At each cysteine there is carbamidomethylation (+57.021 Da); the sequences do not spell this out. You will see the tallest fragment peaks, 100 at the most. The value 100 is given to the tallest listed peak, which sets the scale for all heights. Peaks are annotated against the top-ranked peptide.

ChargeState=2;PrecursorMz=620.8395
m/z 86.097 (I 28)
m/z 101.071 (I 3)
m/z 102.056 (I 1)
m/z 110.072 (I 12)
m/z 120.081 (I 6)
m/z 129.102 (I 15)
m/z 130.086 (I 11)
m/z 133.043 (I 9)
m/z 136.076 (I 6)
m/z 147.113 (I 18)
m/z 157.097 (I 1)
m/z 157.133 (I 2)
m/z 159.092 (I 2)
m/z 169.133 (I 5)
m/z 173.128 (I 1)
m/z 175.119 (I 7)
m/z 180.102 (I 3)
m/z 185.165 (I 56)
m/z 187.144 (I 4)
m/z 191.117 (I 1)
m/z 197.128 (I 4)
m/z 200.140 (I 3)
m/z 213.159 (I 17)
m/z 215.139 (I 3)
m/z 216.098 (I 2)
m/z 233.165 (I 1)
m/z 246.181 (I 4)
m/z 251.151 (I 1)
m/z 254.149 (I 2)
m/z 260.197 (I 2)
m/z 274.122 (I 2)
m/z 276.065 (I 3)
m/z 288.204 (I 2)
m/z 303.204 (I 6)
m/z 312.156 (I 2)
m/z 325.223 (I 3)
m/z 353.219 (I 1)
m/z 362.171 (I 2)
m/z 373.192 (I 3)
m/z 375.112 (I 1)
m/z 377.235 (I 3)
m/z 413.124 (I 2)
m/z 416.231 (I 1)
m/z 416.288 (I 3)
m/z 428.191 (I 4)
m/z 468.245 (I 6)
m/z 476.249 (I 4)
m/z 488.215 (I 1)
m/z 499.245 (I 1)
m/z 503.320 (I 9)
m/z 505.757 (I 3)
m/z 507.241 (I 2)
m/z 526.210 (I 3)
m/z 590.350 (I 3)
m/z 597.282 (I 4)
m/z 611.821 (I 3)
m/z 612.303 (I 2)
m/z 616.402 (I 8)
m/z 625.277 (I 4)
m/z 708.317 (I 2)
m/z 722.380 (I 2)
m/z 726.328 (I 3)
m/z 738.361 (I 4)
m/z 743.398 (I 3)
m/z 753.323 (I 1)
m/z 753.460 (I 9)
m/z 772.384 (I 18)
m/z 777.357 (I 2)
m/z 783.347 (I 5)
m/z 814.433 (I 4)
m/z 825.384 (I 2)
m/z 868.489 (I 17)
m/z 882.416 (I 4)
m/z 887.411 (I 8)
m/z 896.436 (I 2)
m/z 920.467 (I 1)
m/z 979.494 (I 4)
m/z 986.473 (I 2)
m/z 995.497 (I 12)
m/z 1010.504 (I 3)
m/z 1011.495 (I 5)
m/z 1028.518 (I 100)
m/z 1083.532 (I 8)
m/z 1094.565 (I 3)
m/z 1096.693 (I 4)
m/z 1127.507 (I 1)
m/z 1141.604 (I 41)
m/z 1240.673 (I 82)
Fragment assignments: {"y9": 1028.518, "precursor": 1240.673, "a2": 185.165, "y10": 1141.604, "L/I immonium": 86.097, "y1": 147.113, "y8": 868.489, "b2": 213.159, "y1-18": 129.102, "H immonium": 110.072, "b9": 995.497, "y1-17": 130.086, "C(cam) immonium": 133.043, "y5": 503.320, "y7": 753.460, "y6": 616.402, "y3": 303.204, "y9-17": 1011.495, "b6": 738.361, "y2": 246.181, "a5": 597.282, "b5": 625.277, "y7^2+": 377.235, "int. ICDH": 526.210, "int. CD": 276.065, "b10": 1094.565, "y9-18": 1010.504, "y9-18^2+": 505.757, "y4": 416.288, "b3": 373.192, "int. CDH": 413.124, "int. IC": 274.122, "b7": 825.384, "b8-18": 920.467, "int. GV": 157.097, "int. HL": 251.151, "b4": 488.215}
Leading candidate: VICDHLSLGVK
Confidence in the match: 99%
Monoisotopic mass: 1239.6645 Da
Error: -0.1 ppm
Matched intensity: 75%
From protein: UDP-arabinopyranose mutase 2 (RGP2, Q9LFW1)
Species: Arabidopsis thaliana
Neutral mass: 1239.664 Da
Order not fixed by the main ion series: none

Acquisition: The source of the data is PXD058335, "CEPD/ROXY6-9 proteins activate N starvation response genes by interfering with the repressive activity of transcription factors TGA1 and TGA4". Species: Arabidopsis thaliana. Recorded for this sample: strain: Col-0; material: root; treatment: biotin 150 µM, 1 h; extract: streptavidin pull-down of biotinylated proteins. Digest: trypsin. Instrument | Q Exactive HF. Where isotope peaks gave a fragment's charge, it was converted to its singly charged m/z.